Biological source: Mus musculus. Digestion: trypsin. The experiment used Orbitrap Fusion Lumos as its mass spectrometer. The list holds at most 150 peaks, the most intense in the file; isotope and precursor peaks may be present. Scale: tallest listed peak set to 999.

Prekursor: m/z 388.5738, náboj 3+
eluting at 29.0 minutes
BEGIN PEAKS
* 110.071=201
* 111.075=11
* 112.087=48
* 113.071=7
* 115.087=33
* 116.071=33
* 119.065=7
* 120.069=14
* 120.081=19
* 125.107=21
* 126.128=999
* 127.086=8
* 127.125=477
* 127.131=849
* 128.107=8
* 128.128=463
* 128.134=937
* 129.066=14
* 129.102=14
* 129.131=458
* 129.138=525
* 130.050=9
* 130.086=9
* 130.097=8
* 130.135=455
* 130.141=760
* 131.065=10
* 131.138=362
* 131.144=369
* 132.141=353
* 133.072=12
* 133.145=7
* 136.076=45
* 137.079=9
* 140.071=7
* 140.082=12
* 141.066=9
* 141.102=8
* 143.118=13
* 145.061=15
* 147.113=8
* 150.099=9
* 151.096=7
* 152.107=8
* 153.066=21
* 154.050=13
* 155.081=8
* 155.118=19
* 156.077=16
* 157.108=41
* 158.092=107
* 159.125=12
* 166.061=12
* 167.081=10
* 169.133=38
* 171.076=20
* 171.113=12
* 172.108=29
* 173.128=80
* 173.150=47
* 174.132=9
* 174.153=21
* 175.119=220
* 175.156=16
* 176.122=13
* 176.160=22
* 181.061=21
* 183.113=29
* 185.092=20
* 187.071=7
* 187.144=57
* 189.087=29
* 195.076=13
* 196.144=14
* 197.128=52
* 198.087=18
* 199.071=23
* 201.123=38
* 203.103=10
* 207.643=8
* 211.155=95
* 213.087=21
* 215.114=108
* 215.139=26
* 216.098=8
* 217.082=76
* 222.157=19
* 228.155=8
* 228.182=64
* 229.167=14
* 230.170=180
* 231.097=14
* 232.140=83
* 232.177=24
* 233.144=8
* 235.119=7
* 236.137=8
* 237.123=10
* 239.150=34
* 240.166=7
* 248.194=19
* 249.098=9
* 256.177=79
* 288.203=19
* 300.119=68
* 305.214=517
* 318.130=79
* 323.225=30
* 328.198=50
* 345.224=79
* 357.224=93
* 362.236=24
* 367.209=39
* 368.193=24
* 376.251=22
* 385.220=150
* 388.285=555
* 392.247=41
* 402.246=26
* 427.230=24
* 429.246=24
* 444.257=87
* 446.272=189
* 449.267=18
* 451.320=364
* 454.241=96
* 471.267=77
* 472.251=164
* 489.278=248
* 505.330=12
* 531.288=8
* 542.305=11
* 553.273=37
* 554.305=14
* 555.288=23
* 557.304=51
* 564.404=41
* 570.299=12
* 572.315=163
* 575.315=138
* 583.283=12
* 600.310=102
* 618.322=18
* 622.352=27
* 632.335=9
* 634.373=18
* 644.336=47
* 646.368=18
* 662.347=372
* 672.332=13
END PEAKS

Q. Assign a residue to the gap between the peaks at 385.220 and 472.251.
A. The residue matching the gap of 87.031 is serine (S), residue mass 87.032.

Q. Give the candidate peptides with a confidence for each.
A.
1) RVESQLK[TMTpro] | firm, 98%

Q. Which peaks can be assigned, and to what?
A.
112.087 → imm(R-NH3)
120.081 → b2-NH3++
126.128 → reporter ion
127.125 → reporter ion
127.131 → reporter ion
128.128 → reporter ion
128.134 → reporter ion
129.131 → reporter ion
129.138 → reporter ion
130.135 → reporter ion
130.141 → reporter ion
131.138 → reporter ion
131.144 → reporter ion
132.141 → reporter ion
133.145 → reporter ion
228.182 → a2
239.150 → b2-NH3
256.177 → b2
305.214 → whole tag
357.224 → a3
367.209 → b3-H2O
368.193 → b3-NH3
385.220 → b3
444.257 → a4
451.320 → y1
454.241 → b4-H2O
472.251 → b4
564.404 → y2
572.315 → a5
583.283 → b5-NH3
600.310 → b5

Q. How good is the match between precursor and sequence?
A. Calc. m/z 388.5738, error +0.1 ppm.

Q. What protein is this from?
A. Aspartate aminotransferase, mitochondrial (Got2, P05202), residues 303 to 309.

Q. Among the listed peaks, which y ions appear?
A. y1 and y2.

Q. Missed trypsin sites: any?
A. Number missed: 1, directly after R1.